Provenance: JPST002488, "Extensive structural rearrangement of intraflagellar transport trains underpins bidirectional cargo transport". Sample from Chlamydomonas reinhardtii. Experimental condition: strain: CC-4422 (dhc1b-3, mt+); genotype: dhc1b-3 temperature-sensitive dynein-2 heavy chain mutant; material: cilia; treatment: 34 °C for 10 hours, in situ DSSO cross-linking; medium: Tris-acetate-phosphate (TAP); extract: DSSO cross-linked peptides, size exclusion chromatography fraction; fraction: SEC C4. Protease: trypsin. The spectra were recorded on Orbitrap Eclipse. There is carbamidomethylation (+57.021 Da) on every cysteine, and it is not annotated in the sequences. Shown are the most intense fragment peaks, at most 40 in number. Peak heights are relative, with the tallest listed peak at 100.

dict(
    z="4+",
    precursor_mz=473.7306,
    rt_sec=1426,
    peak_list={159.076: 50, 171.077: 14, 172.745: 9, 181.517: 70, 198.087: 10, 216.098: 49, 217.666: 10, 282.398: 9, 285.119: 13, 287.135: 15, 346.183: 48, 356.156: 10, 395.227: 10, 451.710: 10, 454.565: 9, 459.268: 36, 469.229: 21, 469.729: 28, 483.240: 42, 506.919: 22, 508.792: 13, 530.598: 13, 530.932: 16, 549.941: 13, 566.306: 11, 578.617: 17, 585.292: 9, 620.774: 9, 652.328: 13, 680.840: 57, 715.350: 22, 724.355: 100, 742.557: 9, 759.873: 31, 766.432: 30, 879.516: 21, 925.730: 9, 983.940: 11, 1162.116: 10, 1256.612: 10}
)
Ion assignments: 346.183 is y4 | 459.268 is y5 | 766.432 is y8 | 879.516 is y9 | 508.792 is y10²⁺ | 566.306 is y11²⁺ | 652.328 is y13²⁺ | 680.840 is y14²⁺ | 724.355 is y15²⁺ | 483.240 is y15³⁺ | 759.873 is y16²⁺ | 506.919 is y16³⁺ | 530.598 is y17³⁺ | 578.617 is y19³⁺ | 159.076 is b2 | 715.350 is y15-H2O²⁺ | 285.119 is b4-H2O | 356.156 is b5-H2O | 469.229 is precursor-H2O⁴⁺ | 198.087 is internal ASG-H2O | 216.098 is internal ASG | 287.135 is internal ASGA | 530.932 is y17³⁺ M+1
Best candidate: SASGAASGGDDHLGHLLGGGR
Chance of being right: 99%
Chemical formula: C76H122N28O29 | Theoretical neutral mass: 1890.8933 Da | Precursor mass error: +0.0 ppm | Intensity explained: 73% | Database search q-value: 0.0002 | Protein: Uncharacterized protein (CHLRE_04g215250v5, A0A2K3DTS5) | Organism: Chlamydomonas reinhardtii | Residues whose order the peaks leave open: S1-A2, S3-G4, G9-D10, G14-L16, G18-R21